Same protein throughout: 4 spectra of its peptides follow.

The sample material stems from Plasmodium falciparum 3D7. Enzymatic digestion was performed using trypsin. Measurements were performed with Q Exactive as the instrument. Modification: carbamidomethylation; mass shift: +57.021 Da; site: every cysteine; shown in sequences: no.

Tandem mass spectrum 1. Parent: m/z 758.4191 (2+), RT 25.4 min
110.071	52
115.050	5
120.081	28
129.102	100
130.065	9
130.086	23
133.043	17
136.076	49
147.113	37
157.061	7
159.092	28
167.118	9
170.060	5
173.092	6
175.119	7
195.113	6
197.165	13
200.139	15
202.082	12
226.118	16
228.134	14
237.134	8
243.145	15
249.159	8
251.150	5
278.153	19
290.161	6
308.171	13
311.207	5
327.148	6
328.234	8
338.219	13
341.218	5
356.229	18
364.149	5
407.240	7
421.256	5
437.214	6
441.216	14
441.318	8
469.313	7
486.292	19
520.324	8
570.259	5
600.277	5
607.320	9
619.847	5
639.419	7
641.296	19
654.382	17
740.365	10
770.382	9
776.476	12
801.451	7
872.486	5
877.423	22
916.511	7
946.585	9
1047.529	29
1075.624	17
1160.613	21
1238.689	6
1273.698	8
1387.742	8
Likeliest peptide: KNILGIHVAEYMK
Probability: 99%
Annotated peaks:
110.071	52	immonium H
115.050	5	n/a
120.081	28	n/a
129.102	100	y1-H2O
130.065	9	n/a
130.086	23	y1-NH3
133.043	17	n/a
136.076	49	immonium Y
147.113	37	y1
157.061	7	n/a
159.092	28	n/a
167.118	9	n/a
170.060	5	n/a
173.092	6	n/a
175.119	7	n/a
195.113	6	n/a
197.165	13	n/a
200.139	15	internal-NI-CO
202.082	12	n/a
226.118	16	b2-NH3
228.134	14	internal-NI
237.134	8	internal-HV
243.145	15	b2
249.159	8	n/a
251.150	5	internal-IH
278.153	19	y2
290.161	6	n/a
308.171	13	internal-GIH
311.207	5	b6-H2O++
327.148	6	n/a
328.234	8	a3
338.219	13	b3-H2O
341.218	5	internal-NIL
356.229	18	b3
364.149	5	internal-AEY
407.240	7	internal-GIHV
421.256	5	internal-LGIH
437.214	6	internal-HVAE
441.216	14	y3
441.318	8	a4
469.313	7	b4
486.292	19	n/a
520.324	8	n/a
570.259	5	y4
600.277	5	n/a
607.320	9	n/a
619.847	5	b11++
639.419	7	b6
641.296	19	y5
654.382	17	n/a
740.365	10	y6
770.382	9	n/a
776.476	12	b7
801.451	7	n/a
872.486	5	n/a
877.423	22	y7
916.511	7	n/a
946.585	9	b9
1047.529	29	y9
1075.624	17	b10
1160.613	21	y10
1238.689	6	b11
1273.698	8	y11
1387.742	8	y12

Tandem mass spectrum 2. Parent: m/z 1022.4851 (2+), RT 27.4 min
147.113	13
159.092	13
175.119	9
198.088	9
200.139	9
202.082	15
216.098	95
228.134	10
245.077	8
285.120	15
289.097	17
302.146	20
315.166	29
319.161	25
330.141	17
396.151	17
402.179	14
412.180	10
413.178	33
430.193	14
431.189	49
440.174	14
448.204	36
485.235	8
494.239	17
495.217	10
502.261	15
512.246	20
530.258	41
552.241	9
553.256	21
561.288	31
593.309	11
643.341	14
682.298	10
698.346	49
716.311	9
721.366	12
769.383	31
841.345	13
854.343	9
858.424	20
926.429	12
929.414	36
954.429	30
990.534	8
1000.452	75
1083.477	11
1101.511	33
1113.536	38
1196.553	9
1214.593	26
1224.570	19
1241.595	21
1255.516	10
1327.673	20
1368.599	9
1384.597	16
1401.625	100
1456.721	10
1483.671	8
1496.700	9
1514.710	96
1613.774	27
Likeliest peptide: TNSQVICQIACAHIEGDK
Probability: 99%
Annotated peaks:
147.113	13	y1
159.092	13	n/a
175.119	9	n/a
198.088	9	b2-H2O
200.139	9	internal-QV-CO
202.082	15	internal-NS
216.098	95	b2
228.134	10	internal-QV
245.077	8	n/a
285.120	15	b3-H2O
289.097	17	internal-CQ
302.146	20	n/a
315.166	29	internal-SQV
319.161	25	y3
330.141	17	internal-NSQ
396.151	17	n/a
402.179	14	internal-ICQ
412.180	10	n/a
413.178	33	b4-H2O
430.193	14	y4-H2O
431.189	49	b4
440.174	14	internal-ACAH
448.204	36	y4
485.235	8	n/a
494.239	17	n/a
495.217	10	n/a
502.261	15	a5
512.246	20	b5-H2O
530.258	41	b5
552.241	9	n/a
553.256	21	n/a
561.288	31	y5
593.309	11	n/a
643.341	14	b6
682.298	10	n/a
698.346	49	y6
716.311	9	n/a
721.366	12	n/a
769.383	31	y7
841.345	13	n/a
854.343	9	n/a
858.424	20	n/a
926.429	12	n/a
929.414	36	y8
954.429	30	n/a
990.534	8	n/a
1000.452	75	y9
1083.477	11	n/a
1101.511	33	n/a
1113.536	38	y10
1196.553	9	n/a
1214.593	26	n/a
1224.570	19	y11-NH3
1241.595	21	y11
1255.516	10	n/a
1327.673	20	n/a
1368.599	9	n/a
1384.597	16	y12-NH3
1401.625	100	y12
1456.721	10	n/a
1483.671	8	b13
1496.700	9	y13-H2O
1514.710	96	y13
1613.774	27	y14

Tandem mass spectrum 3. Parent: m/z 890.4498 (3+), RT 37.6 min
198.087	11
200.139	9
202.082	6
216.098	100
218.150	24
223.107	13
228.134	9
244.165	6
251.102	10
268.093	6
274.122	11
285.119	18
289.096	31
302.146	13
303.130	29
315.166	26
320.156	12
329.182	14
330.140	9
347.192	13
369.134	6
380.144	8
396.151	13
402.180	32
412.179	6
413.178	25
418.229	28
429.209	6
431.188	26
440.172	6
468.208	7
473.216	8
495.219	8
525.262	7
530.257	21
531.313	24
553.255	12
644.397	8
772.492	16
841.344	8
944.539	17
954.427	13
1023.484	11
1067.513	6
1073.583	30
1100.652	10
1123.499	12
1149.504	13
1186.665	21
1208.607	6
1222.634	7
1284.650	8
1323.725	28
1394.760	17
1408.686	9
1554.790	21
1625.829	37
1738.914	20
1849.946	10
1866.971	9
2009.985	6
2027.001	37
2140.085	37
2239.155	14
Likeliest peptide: TNSQVICQIACAHIEGDKILAEAK
Probability: 99%
Annotated peaks:
198.087	11	b2-H2O
200.139	9	y2-H2O
202.082	6	internal-NS
216.098	100	b2
218.150	24	y2
223.107	13	n/a
228.134	9	internal-QV
244.165	6	n/a
251.102	10	n/a
268.093	6	n/a
274.122	11	internal-IC
285.119	18	b3-H2O
289.096	31	internal-CQ
302.146	13	n/a
303.130	29	b3
315.166	26	internal-SQV
320.156	12	n/a
329.182	14	y3-H2O
330.140	9	internal-NSQ
347.192	13	y3
369.134	6	internal-CAH
380.144	8	n/a
396.151	13	n/a
402.180	32	internal-ICQ
412.179	6	n/a
413.178	25	b4-H2O
418.229	28	y4
429.209	6	internal-NSQV
431.188	26	b4
440.172	6	internal-ACAH
468.208	7	n/a
473.216	8	internal-CQIA
495.219	8	n/a
525.262	7	n/a
530.257	21	b5
531.313	24	y5
553.255	12	n/a
644.397	8	y6
772.492	16	y7
841.344	8	n/a
944.539	17	y9
954.427	13	n/a
1023.484	11	n/a
1067.513	6	n/a
1073.583	30	y10
1100.652	10	n/a
1123.499	12	n/a
1149.504	13	n/a
1186.665	21	y11
1208.607	6	n/a
1222.634	7	n/a
1284.650	8	y23++
1323.725	28	y12
1394.760	17	y13
1408.686	9	n/a
1554.790	21	y14
1625.829	37	y15
1738.914	20	y16
1849.946	10	y17-NH3
1866.971	9	y17
2009.985	6	y18-NH3
2027.001	37	y18
2140.085	37	y19
2239.155	14	y20

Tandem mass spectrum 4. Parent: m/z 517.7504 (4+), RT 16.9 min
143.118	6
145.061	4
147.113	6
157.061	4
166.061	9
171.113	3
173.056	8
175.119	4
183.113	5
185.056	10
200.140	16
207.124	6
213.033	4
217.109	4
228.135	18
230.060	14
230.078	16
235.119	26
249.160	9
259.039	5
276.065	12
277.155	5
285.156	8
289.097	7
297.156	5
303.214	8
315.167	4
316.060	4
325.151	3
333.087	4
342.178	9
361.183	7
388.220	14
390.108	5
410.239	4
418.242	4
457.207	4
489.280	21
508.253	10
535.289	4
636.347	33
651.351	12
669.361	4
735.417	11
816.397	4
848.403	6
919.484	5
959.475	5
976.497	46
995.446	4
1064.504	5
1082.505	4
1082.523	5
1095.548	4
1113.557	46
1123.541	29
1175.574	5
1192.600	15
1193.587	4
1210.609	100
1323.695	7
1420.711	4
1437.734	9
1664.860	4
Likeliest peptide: GACDGGLNIPHGNNRFPGSK
Probability: 99%
Annotated peaks:
143.118	6	internal-GL-CO
145.061	4	internal-GS
147.113	6	y1
157.061	4	n/a
166.061	9	n/a
171.113	3	internal-GL
173.056	8	internal-DG
175.119	4	n/a
183.113	5	n/a
185.056	10	n/a
200.140	16	internal-LN-CO
207.124	6	internal-PH-CO
213.033	4	n/a
217.109	4	n/a
228.135	18	internal-LN
230.060	14	n/a
230.078	16	internal-DGG
235.119	26	internal-PH
249.160	9	n/a
259.039	5	n/a
276.065	12	internal-CD
277.155	5	n/a
285.156	8	internal-GLN
289.097	7	b3
297.156	5	n/a
303.214	8	n/a
315.167	4	n/a
316.060	4	n/a
325.151	3	n/a
333.087	4	internal-CDG
342.178	9	internal-GGLN
361.183	7	n/a
388.220	14	y4
390.108	5	internal-CDGG
410.239	4	n/a
418.242	4	n/a
457.207	4	n/a
489.280	21	n/a
508.253	10	n/a
535.289	4	y5
636.347	33	n/a
651.351	12	n/a
669.361	4	n/a
735.417	11	n/a
816.397	4	n/a
848.403	6	n/a
919.484	5	y8
959.475	5	y9-NH3
976.497	46	y9
995.446	4	n/a
1064.504	5	n/a
1082.505	4	n/a
1082.523	5	n/a
1095.548	4	y10-H2O
1113.557	46	y10
1123.541	29	n/a
1175.574	5	n/a
1192.600	15	y11-H2O
1193.587	4	y11-NH3
1210.609	100	y11
1323.695	7	y12
1420.711	4	y13-NH3
1437.734	9	y13
1664.860	4	y16

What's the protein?
60S ribosomal protein L5, putative (PF3D7_1424100, Q8ILL3).

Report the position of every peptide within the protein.
TNSQVICQIACAHIEGDK (56-73), TNSQVICQIACAHIEGDKILAEAK (56-79), GACDGGLNIPHGNNRFPGSK (167-186), KNILGIHVAEYMK (196-208).

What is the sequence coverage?
57 of 294 residues covered (19%).